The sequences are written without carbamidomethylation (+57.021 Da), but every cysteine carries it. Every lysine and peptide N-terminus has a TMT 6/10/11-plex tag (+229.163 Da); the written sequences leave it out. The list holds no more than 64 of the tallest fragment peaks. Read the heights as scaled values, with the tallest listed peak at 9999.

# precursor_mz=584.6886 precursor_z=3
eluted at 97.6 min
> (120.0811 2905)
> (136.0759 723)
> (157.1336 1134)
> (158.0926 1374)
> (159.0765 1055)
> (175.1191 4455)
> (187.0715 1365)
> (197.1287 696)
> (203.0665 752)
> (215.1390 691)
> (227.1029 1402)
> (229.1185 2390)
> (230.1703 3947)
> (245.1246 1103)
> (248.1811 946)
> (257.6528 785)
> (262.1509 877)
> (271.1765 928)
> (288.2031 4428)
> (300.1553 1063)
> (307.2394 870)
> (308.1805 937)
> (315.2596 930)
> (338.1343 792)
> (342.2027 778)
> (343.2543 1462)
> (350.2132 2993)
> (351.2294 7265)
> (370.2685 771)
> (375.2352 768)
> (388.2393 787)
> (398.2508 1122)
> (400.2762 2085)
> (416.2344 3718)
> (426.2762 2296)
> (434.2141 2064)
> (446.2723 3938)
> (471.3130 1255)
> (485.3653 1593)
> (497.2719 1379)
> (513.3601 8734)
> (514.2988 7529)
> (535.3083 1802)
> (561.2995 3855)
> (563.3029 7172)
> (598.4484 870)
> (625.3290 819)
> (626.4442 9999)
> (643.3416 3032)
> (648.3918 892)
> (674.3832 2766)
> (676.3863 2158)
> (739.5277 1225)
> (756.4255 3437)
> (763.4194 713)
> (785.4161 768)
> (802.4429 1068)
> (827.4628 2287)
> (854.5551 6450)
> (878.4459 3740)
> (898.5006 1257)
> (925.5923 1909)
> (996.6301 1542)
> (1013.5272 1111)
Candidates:
* IGLLLDAAIEPELR, probability 99%
Mods: only the fixed ones; Elemental formula: C77[13C]4H139N18[15N]O23; Precursor mass error: +2.5 ppm; Intensity explained: 56%; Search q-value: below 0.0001; Protein match: Uncharacterized lipoprotein syc1174_c (syc1174_c, P08452); Precursor neutral mass: 1751.044 Da; Order not fixed by the main ion series: P11-E12
Ions assigned:
mz,ion
158.0926,y1-17
159.0765,int(DA-28)
175.1191,y1
187.0715,int(DA)
227.1029,int(EP)
229.1185,int(LD)
230.1703,cleaved tag
257.6528,y4^2
271.1765,y2-17
288.2031,y2
300.1553,int(LDA)
315.2596,a1
342.2027,int(LLD)
343.2543,b1
400.2762,b2
485.3653,a3
497.2719,y4-17
513.3601,b3
514.2988,y4
598.4484,a4
625.3290,y5-18
626.4442,b4
643.3416,y5
739.5277,b5
756.4255,y6
827.4628,y7
854.5551,b6
898.5006,y8
925.5923,b7
996.6301,b8
1013.5272,y9
Likely interfering peptide: GEFLSDAQLDALSR, 3+, precursor 584.31. Ions: y2 262.1509, y3 375.2352, b2 416.2344, y4 446.2723, y5 561.2995, b3 563.3029, y6 674.3832, b4 676.3863, b5 763.4194, y7 802.4429, b6 878.4459

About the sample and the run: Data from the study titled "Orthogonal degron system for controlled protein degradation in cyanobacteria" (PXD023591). The material is from Synechococcus elongatus PCC 7942 = FACHB-805. Sample details: strain: PCC 7942; method: TMT labelling, nanoLC-MS/MS Q Exactive HF-X, HCD DDA; mixed conditions: uninduced, 2 h induced, 4 h induced degron system (3 replicates each). The enzyme used for digestion was trypsin.